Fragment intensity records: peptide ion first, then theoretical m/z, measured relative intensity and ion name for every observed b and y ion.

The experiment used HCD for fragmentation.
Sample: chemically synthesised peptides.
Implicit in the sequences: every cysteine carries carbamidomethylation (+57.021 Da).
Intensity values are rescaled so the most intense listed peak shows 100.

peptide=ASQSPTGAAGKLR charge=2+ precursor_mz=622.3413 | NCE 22
<pre>
175.1190 ... 5 y1
287.1350 ... 5 b3
288.2030 ... 5 y2
374.1670 ... 41 b4
435.7614 ... 26 y9^2+
473.3195 ... 4 y4
479.2774 ... 30 y10^2+
543.3067 ... 40 y11^2+
544.3566 ... 10 y5
586.8228 ... 22 y12^2+
672.4152 ... 9 y7
773.4628 ... 5 y8
870.5156 ... 100 y9
957.5476 ... 44 y10
1069.5636 ... 5 b12
1085.6062 ... 3 y11
</pre>

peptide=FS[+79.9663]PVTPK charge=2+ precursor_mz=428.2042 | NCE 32
<pre>
147.1128 ... 14 y1
244.1656 ... 100 y2
271.1708 ... 10 y5^2+
315.0740 ... 14 b2
345.2133 ... 40 y3
444.2816 ... 14 y4
541.3344 ... 37 y5
708.3328 ... 3 y6
</pre>

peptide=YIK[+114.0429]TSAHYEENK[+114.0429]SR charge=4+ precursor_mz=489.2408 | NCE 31
<pre>
175.1190 ... 10 y1
252.6481 ... 5 y3^2+
260.1499 ... 4 b3^2+
262.1510 ... 100 y2
277.1547 ... 24 b2
458.2378 ... 9 b7^2+
504.2889 ... 17 y3
519.2925 ... 10 b3
559.9362 ... 39 y12^3+
588.7733 ... 10 y8^2+
597.6309 ... 5 y13^3+
604.2908 ... 11 b9^2+
618.3318 ... 7 y4
667.8078 ... 13 y10^2+
668.8120 ... 20 b10^2+
718.3317 ... 19 y11^2+
725.8335 ... 13 b11^2+
747.3744 ... 9 y5
839.4006 ... 8 y12^2+
876.4170 ... 6 y6
1039.4803 ... 9 y7
</pre>

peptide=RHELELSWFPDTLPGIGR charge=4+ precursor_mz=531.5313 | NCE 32
<pre>
175.1190 ... 4 y1
232.1404 ... 2 y2
250.1530 ... 32 y5^2+
268.6506 ... 1 b4^2+
294.1673 ... 1 b2
333.1719 ... 4 b5^2+
345.2245 ... 3 y3
389.7140 ... 4 b6^2+
402.2459 ... 16 y4
423.2099 ... 2 b3
433.2299 ... 5 b7^2+
463.2587 ... 3 y9^2+
499.2987 ... 100 y5
526.2696 ... 6 b8^2+
536.2939 ... 2 b4
599.8038 ... 5 b9^2+
612.3828 ... 3 y6
665.3365 ... 9 b5
705.8437 ... 2 b11^2+
713.4304 ... 5 y7
756.3675 ... 3 b12^2+
778.4206 ... 6 b6
828.4574 ... 3 y8
865.4526 ... 11 b7
925.5101 ... 6 y9
1051.5320 ... 14 b8
1198.6003 ... 22 b9
</pre>

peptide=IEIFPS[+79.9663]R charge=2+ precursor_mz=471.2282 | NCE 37
<pre>
175.1190 ... 70 y1
243.1339 ... 100 b2
356.2180 ... 4 b3
586.2385 ... 4 y4
</pre>

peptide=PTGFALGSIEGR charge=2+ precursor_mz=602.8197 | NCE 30
<pre>
175.1190 ... 10 y1
199.1077 ... 36 b2
232.1404 ... 17 y2
256.1292 ... 20 b3
361.1830 ... 5 y3
366.2060 ... 1 y7^2+
403.1976 ... 18 b4
474.2347 ... 23 b5
554.2933 ... 2 y11^2+
561.2991 ... 15 y5
587.3188 ... 12 b6
618.3206 ... 100 y6
731.4046 ... 66 y7
802.4418 ... 78 y8
949.5101 ... 22 y9
1006.5316 ... 95 y10
1107.5793 ... 56 y11
</pre>

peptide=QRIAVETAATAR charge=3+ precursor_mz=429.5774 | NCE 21
<pre>
175.1190 ... 3 y1
209.6241 ... 3 y4^2+
235.1477 ... 5 b4^2+
245.1426 ... 3 y5^2+
246.1561 ... 8 y2
284.6819 ... 9 b5^2+
285.1670 ... 1 b2
295.6665 ... 12 y6^2+
347.2037 ... 33 y3
349.2032 ... 15 b6^2+
360.1878 ... 1 y7^2+
398.2510 ... 1 b3
399.7271 ... 15 b7^2+
418.2408 ... 100 y4
435.2456 ... 6 b8^2+
469.2881 ... 32 b4
470.7642 ... 1 b9^2+
489.2780 ... 50 y5
556.8066 ... 1 b11^2+
568.3566 ... 42 b5
590.3256 ... 54 y6
697.3992 ... 42 b6
719.3682 ... 16 y7
798.4468 ... 12 b7
869.4839 ... 4 b8
</pre>

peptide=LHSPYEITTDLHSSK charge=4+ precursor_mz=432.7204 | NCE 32
<pre>
147.1128 ... 18 y1
229.6215 ... 7 y4^2+
234.1448 ... 13 y2
251.1503 ... 88 b2
286.1635 ... 32 y5^2+
296.8189 ... 2 y8^3+
321.1768 ... 55 y3
334.5136 ... 2 y9^3+
338.1823 ... 97 b3
343.6770 ... 15 y6^2+
364.1741 ... 3 b6^2+
394.2009 ... 62 y7^2+
435.2350 ... 10 b4
444.7247 ... 92 y8^2+
458.2358 ... 58 y4
471.2400 ... 2 b8^2+
501.2667 ... 10 y9^2+
571.3198 ... 53 y5
598.2984 ... 53 b5
686.3468 ... 100 y6
727.3409 ... 53 b6
787.3945 ... 78 y7
840.4250 ... 3 b7
888.4421 ... 52 y8
</pre>

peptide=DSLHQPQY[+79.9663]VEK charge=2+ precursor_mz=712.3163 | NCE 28
<pre>
147.1128 ... 16 y1
276.1554 ... 5 y2
375.2238 ... 5 y3
453.2092 ... 30 b4
525.2081 ... 18 b8^2+
554.7448 ... 47 y8^2+
581.2678 ... 44 b5
618.2535 ... 7 y4
654.8029 ... 26 y10^2+
843.3648 ... 100 y6
971.4234 ... 7 y7
1049.4088 ... 15 b8
1108.4823 ... 8 y8
1148.4772 ... 13 b9
1277.5198 ... 17 b10
</pre>

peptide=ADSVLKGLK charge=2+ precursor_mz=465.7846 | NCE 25
<pre>
147.1128 ... 16 y1
187.0713 ... 31 b2
260.1969 ... 2 y2
274.1034 ... 15 b3
317.2183 ... 14 y3
329.2365 ... 3 y6^2+
372.7525 ... 100 y7^2+
373.1718 ... 7 b4
430.2660 ... 44 y8^2+
445.3133 ... 15 y4
486.2558 ... 4 b5
558.3973 ... 46 y5
657.4658 ... 18 y6
671.3723 ... 4 b7
744.4978 ... 51 y7
784.4564 ... 13 b8
859.5247 ... 10 y8
</pre>

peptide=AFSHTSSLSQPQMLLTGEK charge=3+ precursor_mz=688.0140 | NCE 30
<pre>
147.1128 ... 7 y1
219.1128 ... 2 b2
276.1554 ... 2 y2
333.1768 ... 11 y3
416.2034 ... 2 b8^2+
434.2245 ... 22 y4
443.2037 ... 6 b4
459.7194 ... 6 b9^2+
508.7759 ... 75 y9^2+
523.7487 ... 4 b10^2+
544.2514 ... 12 b5
547.3086 ... 20 y5
631.2834 ... 8 b6
636.3044 ... 1 b12^2+
660.3926 ... 20 y6
701.8246 ... 1 b13^2+
718.3155 ... 23 b7
791.4332 ... 46 y7
831.3995 ... 20 b8
918.4316 ... 11 b9
919.4918 ... 18 y8
1016.5445 ... 100 y9
1046.4901 ... 18 b10
</pre>